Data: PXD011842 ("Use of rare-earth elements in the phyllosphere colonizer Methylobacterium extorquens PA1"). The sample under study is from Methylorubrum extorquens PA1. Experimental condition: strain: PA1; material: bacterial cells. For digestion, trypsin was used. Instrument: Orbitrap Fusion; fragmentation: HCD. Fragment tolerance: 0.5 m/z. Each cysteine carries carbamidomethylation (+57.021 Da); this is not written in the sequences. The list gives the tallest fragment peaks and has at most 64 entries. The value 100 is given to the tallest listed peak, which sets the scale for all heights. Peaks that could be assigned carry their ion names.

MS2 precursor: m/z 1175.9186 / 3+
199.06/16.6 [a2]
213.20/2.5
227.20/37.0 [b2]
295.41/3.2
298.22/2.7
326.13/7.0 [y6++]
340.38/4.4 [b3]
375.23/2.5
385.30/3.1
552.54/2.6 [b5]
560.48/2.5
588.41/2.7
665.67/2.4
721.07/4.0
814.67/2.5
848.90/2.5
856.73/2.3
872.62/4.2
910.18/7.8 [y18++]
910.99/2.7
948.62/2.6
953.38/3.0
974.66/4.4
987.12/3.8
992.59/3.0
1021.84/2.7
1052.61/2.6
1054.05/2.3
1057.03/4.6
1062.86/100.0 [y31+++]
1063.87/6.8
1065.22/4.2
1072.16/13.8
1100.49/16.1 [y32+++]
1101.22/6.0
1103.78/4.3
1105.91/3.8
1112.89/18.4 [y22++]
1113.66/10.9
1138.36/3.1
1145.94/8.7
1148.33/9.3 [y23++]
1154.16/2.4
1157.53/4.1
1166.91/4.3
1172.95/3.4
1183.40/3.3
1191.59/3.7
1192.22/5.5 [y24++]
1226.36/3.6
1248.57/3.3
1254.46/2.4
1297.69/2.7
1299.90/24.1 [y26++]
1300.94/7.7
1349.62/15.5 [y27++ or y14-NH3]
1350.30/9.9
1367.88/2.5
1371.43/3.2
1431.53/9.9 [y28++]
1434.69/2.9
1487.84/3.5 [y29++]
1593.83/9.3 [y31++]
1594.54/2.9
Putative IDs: {"LLLPDLYVSESAPN[Deamidated]GHPFAHAGGSGSWIGANYAR": "long shot, 30%", "LLLPDLYVSESAPNGHPFAHAGGSGSWIGAN[Deamidated]YAR": "long shot, 15%", "LLLPDLYVSESAPNGHPFAHAGGSGSWIGANYAR selected as M+1": "long shot, 5%", "other": "toss-up, 50%"}
Neutral mass: 3524.734 Da